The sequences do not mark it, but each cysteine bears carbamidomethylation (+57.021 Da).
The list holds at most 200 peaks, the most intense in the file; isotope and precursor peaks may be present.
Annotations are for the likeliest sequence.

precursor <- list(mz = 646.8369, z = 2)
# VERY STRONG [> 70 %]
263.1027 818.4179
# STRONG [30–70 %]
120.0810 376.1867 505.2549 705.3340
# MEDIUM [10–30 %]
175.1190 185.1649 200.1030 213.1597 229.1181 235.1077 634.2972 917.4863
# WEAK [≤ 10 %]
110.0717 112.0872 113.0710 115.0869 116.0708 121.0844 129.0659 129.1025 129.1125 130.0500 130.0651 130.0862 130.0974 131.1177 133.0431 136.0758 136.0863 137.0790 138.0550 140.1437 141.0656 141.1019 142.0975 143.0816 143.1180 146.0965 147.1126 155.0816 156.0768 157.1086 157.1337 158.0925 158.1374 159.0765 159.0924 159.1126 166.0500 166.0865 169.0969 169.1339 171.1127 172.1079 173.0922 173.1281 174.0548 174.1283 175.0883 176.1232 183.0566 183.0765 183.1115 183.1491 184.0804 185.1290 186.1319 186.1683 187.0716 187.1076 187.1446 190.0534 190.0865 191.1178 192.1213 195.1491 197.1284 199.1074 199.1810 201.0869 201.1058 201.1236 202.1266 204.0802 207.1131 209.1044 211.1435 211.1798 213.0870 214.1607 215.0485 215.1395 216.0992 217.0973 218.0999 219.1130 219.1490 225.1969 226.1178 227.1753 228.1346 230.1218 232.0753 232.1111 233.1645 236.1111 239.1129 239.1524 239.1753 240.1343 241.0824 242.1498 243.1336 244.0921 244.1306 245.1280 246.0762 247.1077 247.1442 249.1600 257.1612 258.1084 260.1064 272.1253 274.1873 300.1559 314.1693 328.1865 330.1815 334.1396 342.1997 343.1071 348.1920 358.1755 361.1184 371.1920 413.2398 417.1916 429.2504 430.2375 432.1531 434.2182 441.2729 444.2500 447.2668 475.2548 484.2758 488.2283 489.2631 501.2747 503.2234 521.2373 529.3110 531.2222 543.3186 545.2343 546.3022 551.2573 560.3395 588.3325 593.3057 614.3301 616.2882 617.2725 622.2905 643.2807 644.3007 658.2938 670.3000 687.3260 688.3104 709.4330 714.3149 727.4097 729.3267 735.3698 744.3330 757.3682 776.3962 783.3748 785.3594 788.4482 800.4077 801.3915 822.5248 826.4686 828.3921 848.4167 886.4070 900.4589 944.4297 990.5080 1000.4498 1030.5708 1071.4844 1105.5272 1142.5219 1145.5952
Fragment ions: 112.0872 imm(R-NH3); 120.0810 imm(F); 121.0844 imm(F) 13C; 129.1125 imm(R); 133.0431 imm(C(cam)); 157.1086 y1-H2O; 157.1337 int(LA-CO); 158.0925 y1-NH3; 158.1374 int(LA-CO) 13C; 173.0922 int(AE-CO); 175.1190 y1; 176.1232 y1 13C; 183.0765 int(AE-H2O); 184.0804 int(AE-H2O) 13C; 185.1290 int(LA); 185.1649 int(LV-CO); 186.1319 int(LA) 13C; 186.1683 int(LV-CO) 13C; 201.0869 int(AE); 201.1236 int(DL-CO); 202.1266 int(DL-CO) 13C; 204.0802 int(AC-CO); 213.1597 int(LV); 214.1607 int(LV) 13C; 229.1181 int(DL); 230.1218 int(DL) 13C; 232.0753 int(AC); 232.1111 int(CV-CO); 235.1077 a2; 236.1111 a2 13C; 257.1612 y2-NH3; 260.1064 int(CV); 263.1027 b2; 272.1253 int(AEA); 274.1873 y2; 314.1693 int(LAE); 328.1865 int(DLV); 343.1071 int(EAC-H2O); 348.1920 a3; 358.1755 b3-H2O; 361.1184 int(EAC); 376.1867 b3; 413.2398 int(VLAE); 417.1916 y3-NH3; 432.1531 int(AEAC); 434.2182 y3; 441.2729 int(DLVL); 475.2548 b4; 488.2283 y4-NH3; 505.2549 y4; 616.2882 y5-H2O; 617.2725 y5-NH3; 634.2972 y5; 687.3260 y6-H2O; 688.3104 y6-NH3; 705.3340 y6; 800.4077 y7-H2O; 801.3915 y7-NH3; 818.4179 y7; 900.4589 y8-NH3; 917.4863 y8; 1030.5708 y9; 1145.5952 y10
Potential peptides:
1. FDLVLAEACVR, high, 99%
Mods: only the fixed ones
Formula: C57H93N15O17S
Theoretical neutral mass: 1291.6595 Da
Error: -0.2 ppm
Backbone bonds with an ion: 10 of 10
Residues the ladder does not order: none

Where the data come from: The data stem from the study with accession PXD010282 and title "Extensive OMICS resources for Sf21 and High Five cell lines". Organisms in this study: Spodoptera frugiperda and Trichoplusia ni. Sample conditions: strain: Sf21; material: cells; extract: tryptic peptides, high pH reversed-phase prefractionated; method: MaxQuant Andromeda peak list, HCD FTMS. Digest: trypsin. Where isotope peaks gave a fragment's charge, it was converted to its singly charged m/z.